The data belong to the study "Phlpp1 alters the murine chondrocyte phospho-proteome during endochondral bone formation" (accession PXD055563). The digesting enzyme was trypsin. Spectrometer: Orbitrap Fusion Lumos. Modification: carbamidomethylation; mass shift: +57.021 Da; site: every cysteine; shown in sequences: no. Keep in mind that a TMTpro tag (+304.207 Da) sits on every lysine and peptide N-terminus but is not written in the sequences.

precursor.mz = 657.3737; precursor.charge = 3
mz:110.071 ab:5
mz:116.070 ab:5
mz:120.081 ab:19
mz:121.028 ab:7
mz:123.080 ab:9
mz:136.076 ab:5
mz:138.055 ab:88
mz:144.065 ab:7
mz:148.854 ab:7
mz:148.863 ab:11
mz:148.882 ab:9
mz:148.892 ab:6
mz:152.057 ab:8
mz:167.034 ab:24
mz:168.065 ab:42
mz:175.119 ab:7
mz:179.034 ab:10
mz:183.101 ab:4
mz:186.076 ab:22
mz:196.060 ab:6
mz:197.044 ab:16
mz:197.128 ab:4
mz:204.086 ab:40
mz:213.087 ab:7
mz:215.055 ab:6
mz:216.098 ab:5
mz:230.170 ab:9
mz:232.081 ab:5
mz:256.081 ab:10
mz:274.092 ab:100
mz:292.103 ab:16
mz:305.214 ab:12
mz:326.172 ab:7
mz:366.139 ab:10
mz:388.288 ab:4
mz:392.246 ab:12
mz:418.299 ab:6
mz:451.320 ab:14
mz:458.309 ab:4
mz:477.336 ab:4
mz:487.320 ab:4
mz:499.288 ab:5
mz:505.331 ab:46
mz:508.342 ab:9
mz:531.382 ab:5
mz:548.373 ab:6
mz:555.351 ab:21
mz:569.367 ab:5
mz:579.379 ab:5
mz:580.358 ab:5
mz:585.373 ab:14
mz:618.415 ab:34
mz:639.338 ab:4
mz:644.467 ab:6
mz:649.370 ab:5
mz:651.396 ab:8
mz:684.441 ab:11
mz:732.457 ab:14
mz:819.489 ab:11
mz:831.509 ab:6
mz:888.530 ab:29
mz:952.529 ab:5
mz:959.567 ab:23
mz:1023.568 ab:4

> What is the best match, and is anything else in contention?
SLINSQAGFVTM(+15.99)ILR (firm)

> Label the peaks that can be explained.
175.119 = y1+; 649.370 = y5+; 952.529 = y8+; 1023.568 = y9+; 392.246 = b1+; 505.331 = b2+; 618.415 = b3+; 732.457 = b4+; 819.489 = b5+; 585.373 = y5-CH4SO+; 684.441 = y6-CH4SO+; 831.509 = y7-CH4SO+; 888.530 = y8-CH4SO+; 959.567 = y9-CH4SO+; 487.320 = b2-H2O+; 477.336 = a2+; 120.081 = imm. F; 305.214 = whole tag

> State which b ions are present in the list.
b1, b2, b3, b4 and b5.